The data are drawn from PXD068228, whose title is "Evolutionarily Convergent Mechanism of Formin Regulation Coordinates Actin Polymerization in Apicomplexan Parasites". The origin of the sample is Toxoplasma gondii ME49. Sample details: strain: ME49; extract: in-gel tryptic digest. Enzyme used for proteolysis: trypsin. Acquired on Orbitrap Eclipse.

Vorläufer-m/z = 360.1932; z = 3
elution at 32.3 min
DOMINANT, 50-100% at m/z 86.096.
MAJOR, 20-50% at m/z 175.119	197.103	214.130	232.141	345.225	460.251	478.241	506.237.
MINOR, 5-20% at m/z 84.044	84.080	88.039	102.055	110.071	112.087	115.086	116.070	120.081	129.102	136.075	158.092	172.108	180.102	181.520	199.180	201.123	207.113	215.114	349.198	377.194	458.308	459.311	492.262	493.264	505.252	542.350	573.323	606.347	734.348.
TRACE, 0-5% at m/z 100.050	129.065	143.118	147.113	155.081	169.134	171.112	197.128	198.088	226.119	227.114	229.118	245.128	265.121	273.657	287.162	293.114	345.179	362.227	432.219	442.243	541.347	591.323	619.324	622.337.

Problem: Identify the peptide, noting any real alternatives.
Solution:
1) GRYEIDIGR (near certain)

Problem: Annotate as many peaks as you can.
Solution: 86.10 = Imm-L/I, 506.24 = b4, 175.12 = y1, 345.23 = y3, 478.24 = a4, 460.25 = y4, 232.14 = y2, 214.13 = b2, 197.10 = b2-NH3, 201.12 = internal ID-CO, 136.08 = Imm-Y, 158.09 = y1-NH3, 215.11 = y2-NH3, 349.20 = a3, 377.19 = b3, 734.35 = b6, 84.04 = Imm-E-H2O, 102.06 = Imm-E, 112.09 = Imm-R-NH3, 88.04 = Imm-D, 619.32 = b5, 442.24 = y4-H2O, 591.32 = a5, 229.12 = internal ID, 171.11 = internal IG, 265.12 = internal YE-CO, 143.12 = internal IG-CO, 293.11 = internal YE